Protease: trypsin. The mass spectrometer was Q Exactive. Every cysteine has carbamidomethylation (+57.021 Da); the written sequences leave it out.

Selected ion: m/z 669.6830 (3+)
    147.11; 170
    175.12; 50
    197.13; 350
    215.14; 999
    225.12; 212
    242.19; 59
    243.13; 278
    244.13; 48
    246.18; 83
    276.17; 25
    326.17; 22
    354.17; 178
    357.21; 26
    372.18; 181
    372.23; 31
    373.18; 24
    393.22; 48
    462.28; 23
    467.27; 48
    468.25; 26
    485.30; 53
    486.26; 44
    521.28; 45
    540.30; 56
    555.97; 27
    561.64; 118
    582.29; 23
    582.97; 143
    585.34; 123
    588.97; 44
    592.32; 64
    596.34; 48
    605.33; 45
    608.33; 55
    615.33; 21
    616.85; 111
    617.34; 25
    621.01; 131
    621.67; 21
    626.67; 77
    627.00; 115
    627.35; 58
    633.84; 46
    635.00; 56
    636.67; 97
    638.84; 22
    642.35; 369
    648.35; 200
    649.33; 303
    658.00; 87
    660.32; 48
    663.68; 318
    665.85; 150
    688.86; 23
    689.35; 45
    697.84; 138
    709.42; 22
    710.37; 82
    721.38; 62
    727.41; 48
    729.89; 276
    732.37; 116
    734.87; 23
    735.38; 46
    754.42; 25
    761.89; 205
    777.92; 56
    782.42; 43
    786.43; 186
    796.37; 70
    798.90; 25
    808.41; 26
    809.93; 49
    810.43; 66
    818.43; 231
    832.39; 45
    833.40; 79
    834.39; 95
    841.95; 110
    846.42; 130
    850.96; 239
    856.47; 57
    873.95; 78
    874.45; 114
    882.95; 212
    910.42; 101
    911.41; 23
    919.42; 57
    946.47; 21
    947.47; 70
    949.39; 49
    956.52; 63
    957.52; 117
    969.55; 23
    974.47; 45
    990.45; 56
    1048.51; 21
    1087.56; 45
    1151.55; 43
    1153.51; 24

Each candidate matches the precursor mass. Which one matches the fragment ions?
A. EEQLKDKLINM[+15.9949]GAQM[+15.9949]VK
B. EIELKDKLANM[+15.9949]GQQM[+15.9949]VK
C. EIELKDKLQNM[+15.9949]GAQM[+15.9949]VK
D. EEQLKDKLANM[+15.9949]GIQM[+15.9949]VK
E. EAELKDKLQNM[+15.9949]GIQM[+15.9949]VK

Answer: C
Matching b and y ions: 9 for A, 14 for B, 17 for C, 5 for D and 4 for E.

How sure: 99%
Ions assigned: y1 (147.11), a2 (215.14), b2-H2O (225.12), int LK (242.19), b2 (243.13), y2 (246.18), b3-H2O (354.17), int LKD (357.21), b3 (372.18), int KDK (372.23), y3 (393.22), int ELKD (486.26), y4 (521.28), b9-H2O++ (540.30), y6-CH4SO (585.34), y15+++ (588.97), y5 (592.32), b5-NH3 (596.34), y16+++ (626.67), y16+++ iso1 (627.00), parent-CH4SO+++ (648.35), y6 (649.33), parent-H2O+++ (663.68), y12-CH4SO++ (665.85), y12++ (697.84), b6-H2O (710.37), y13-CH4SO++ (729.89), y7-CH4SO (732.37), b13-H2O++ (734.87), b13-NH3++ (735.38), y13++ (761.89), y14-CH4SO++ (786.43), y7 (796.37), b14-H2O++ (798.90), y14-NH3++ (809.93), y14-NH3++ iso1 (810.43), y14++ (818.43), y8-CH4SO (846.42), y15-CH4SO++ (850.96), b7 (856.47), y15-H2O++ (873.95), y15-NH3++ (874.45), y15++ (882.95), y8 (910.42), b8 (969.55), y9-CH4SO (974.47), y10-CH4SO (1087.56), y10 (1151.55)